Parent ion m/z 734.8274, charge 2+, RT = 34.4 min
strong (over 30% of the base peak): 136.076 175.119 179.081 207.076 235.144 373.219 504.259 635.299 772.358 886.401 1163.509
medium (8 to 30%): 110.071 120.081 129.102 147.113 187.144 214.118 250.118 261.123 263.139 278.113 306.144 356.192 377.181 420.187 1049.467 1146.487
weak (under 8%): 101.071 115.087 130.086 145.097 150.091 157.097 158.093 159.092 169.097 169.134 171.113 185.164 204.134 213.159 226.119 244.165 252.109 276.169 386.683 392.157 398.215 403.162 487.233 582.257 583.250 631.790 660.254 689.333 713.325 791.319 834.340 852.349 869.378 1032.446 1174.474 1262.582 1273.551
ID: [Carbamyl]-YVNYNHMMPTR (90%)
Mods: carbamylation on the N-terminus | Elemental formula: C63H93N19O18S2 | Explained intensity: 78% | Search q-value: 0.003 | Precursor neutral mass: 1467.640 Da
Matched peaks: [(110.071, "imm. H"), (136.076, "imm. Y"), (158.093, "y1-NH3"), (175.119, "y1"), (179.081, "a1"), (207.076, "b1"), (214.118, "int(VN)"), (250.118, "int(NY-CO)"), (252.109, "int(NH)"), (276.169, "y2"), (278.113, "int(NY)"), (306.144, "b2"), (356.192, "y3-NH3"), (373.219, "y3"), (377.181, "int(VNY)"), (386.683, "y6²⁺"), (392.157, "int(NYN)"), (403.162, "b3-NH3"), (420.187, "b3"), (487.233, "y4-NH3"), (504.259, "y4"), (582.257, "y9²⁺"), (583.250, "b4"), (631.790, "y10²⁺"), (635.299, "y5"), (772.358, "y6"), (869.378, "y7-NH3"), (886.401, "y7"), (1032.446, "y8-NH3"), (1049.467, "y8"), (1146.487, "y9-NH3"), (1163.509, "y9"), (1262.582, "y10")]

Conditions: The sample under study is from Prorocentrum donghaiense. Experimental condition: material: cells (field phytoplankton); setting: coastal sea, dinoflagellate bloom area; extract: tryptic peptides, high-pH reversed-phase fraction. Digestion enzyme: trypsin. Acquisition details: instrument Q Exactive HF, fragmentation HCD.